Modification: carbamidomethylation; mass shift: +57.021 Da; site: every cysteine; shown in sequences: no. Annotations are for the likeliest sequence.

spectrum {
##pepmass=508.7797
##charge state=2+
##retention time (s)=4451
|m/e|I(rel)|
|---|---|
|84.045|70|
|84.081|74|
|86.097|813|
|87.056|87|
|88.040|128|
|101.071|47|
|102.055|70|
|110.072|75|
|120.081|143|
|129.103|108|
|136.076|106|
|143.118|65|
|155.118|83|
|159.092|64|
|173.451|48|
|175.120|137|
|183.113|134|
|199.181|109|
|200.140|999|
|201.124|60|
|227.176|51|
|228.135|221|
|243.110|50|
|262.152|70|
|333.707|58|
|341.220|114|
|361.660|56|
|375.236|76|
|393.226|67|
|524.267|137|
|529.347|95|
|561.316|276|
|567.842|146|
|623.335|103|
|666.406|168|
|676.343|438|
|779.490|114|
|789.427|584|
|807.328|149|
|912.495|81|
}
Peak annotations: 175.120 y1+ +R, 262.152 y2+ +S, 375.236 y3+ +L, 561.316 y4+ +W, 676.343 y5+ +D, 789.427 y6+ +L, 228.135 b2+ +NL, 341.220 b3+ +L, 87.056 a1+, 200.140 a2+, 183.113 LS-H2O internal, 199.181 LL-CO internal, 201.124 LS internal, 227.176 LL internal, 86.097 immonium L/I, 88.040 immonium D, 159.092 immonium W
Suggested sequence: NLLDWLSR
Conf.: very high
Modifications: none
Elemental formula: C46H73N13O13
Theoretical neutral mass: 1015.5451 Da
Error: -0.2 ppm
Matched intensity: 67%
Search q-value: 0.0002

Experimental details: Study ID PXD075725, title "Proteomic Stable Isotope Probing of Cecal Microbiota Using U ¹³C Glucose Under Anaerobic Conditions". The sample: organism: mouse cecal microbiota; treatment: 100% U-13C glucose labelling; medium: deoxygenated M9 medium with 0.3 g/L sodium thioglycolate; setting: anaerobic incubation. Digestion protease: trypsin. Instrument used: Orbitrap Fusion Lumos. Fragmentation used: HCD.